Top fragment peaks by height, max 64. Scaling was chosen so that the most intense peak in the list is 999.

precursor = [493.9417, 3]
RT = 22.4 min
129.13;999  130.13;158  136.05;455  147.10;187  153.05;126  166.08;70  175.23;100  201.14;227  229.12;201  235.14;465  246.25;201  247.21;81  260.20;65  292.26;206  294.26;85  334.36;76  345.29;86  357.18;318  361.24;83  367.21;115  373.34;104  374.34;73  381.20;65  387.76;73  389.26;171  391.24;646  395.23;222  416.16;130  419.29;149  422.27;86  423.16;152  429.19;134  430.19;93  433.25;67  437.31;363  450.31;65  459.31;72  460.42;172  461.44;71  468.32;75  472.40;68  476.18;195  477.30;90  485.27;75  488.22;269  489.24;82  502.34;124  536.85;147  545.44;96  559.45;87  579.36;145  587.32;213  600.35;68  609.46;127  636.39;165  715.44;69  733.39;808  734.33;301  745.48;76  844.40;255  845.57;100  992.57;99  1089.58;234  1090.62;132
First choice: VYKPMQPGPHVVK
Assignment confidence: 0.99
Not ruled out: n/a
Modifications: none; Chemical formula: C69H110N18O16S; Theoretical neutral mass: 1478.8068 Da; Mass error: -2.4 ppm; Cleavages seen: 9 of 12; From protein: Filamin-B (FLNB, O75369); Protein positions: 417-429; Taxon: Homo sapiens
Interpreted peaks: y1 +K = 147.10, y2 +V = 246.25, y3 +V = 345.29, y5 +PH = 579.36, y6 +G = 636.39, y7 +P = 733.39, y7 2+ = 367.21, y9 +MQ = 992.57, y10 +P = 1089.58, y10 2+ = 545.44, y11 2+ +K = 609.46, b3 +VYK = 391.24, b7 = 844.40, y1-H2O = 129.13, y2-NH3 = 229.12, y11-H2O 2+ = 600.35, b10-H2O 2+ = 559.45, a2 = 235.14, Imm-Y = 136.05, y7 M+1 = 734.33, b7 M+1 = 845.57, y10 M+1 = 1090.62

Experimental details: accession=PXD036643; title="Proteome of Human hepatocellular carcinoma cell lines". The sample analysed here came from Homo sapiens. Enzymatic digestion was performed using trypsin. The instrument was Q Exactive HF, and the fragmentation method was HCD. MS2 resolution: low (0.5 m/z tolerance).